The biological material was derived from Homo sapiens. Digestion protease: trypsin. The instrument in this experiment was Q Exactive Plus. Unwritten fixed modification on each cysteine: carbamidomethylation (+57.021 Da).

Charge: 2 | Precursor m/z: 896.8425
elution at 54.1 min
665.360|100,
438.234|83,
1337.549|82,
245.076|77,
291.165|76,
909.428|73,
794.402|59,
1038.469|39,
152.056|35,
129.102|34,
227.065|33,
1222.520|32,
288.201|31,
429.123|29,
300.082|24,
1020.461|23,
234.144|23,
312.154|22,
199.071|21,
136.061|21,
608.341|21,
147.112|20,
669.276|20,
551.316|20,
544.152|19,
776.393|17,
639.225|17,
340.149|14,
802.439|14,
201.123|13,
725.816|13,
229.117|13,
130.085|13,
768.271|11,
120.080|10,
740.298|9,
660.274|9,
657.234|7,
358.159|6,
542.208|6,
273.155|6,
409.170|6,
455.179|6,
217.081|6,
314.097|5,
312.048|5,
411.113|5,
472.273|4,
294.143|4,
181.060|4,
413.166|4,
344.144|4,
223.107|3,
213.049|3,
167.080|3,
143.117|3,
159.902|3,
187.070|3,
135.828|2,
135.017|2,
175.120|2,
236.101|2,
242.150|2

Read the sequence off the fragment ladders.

Precursor at m/z 896.8425 and 2+, hence neutral mass 1791.670 Da.

Reading the y ions from the C-terminus, with water plus a proton (19.018) as the start:
y1 147.112: +128.094 = K
y2 234.144: +87.032 = S
y3 291.165: +57.021 = G
y4 438.234: +147.069 = F
y5 551.316: +113.082 = L/I
y6 608.341: +57.025 = G
y7 665.360: +57.019 = G
y8 794.402: +129.042 = E
y9 909.428: +115.026 = D
y10 1038.469: +129.041 = E
Subtracting the last y ion from MH+: 754.21 = a gap (residues unknown)

b series, N-terminal end first, starting from the mass of a proton (1.007):
b2 245.076: +244.069 = a gap that could be D + E, or M(+15.99) + P
b3 358.159: +113.083 = L/I

Joining the ladders at b 358.159 and y 1038.469: 397.06 = a gap (residues unknown)

So far the sequence reads {244.069}L{397.06}EDEGGLFGSK, with masses in place of the unread parts. L = Leu or Ile.

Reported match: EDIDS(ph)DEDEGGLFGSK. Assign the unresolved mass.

ED accounts for the 244.069 gap (calc. 244.070).
DS(ph)D accounts for the 397.06 gap (calc. 397.052).
Whole peptide: calculated 1791.672 Da, measured 1791.670.

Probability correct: 0.99
Identified fragments: [(147.112, "y1"), (234.144, "y2"), (291.165, "y3"), (438.234, "y4"), (551.316, "y5"), (608.341, "y6"), (665.360, "y7"), (794.402, "y8"), (909.428, "y9"), (1038.469, "y10"), (245.076, "b2"), (358.159, "b3"), (129.102, "y1-H2O"), (130.085, "y1-NH3"), (273.155, "y3-H2O"), (776.393, "y8-H2O"), (1020.461, "y10-H2O"), (1222.520, "y12-H3PO4"), (1337.549, "y13-H3PO4"), (669.276, "y13-H3PO4^2"), (725.816, "y14-H3PO4^2"), (227.065, "b2-H2O"), (340.149, "b3-H2O"), (455.179, "b4-H2O"), (542.208, "b5-H3PO4"), (657.234, "b6-H3PO4"), (217.081, "a2"), (187.070, "internal-EG"), (201.123, "internal-DI-CO"), (229.117, "internal-DI"), (344.144, "internal-DID"), (120.080, "F immonium")]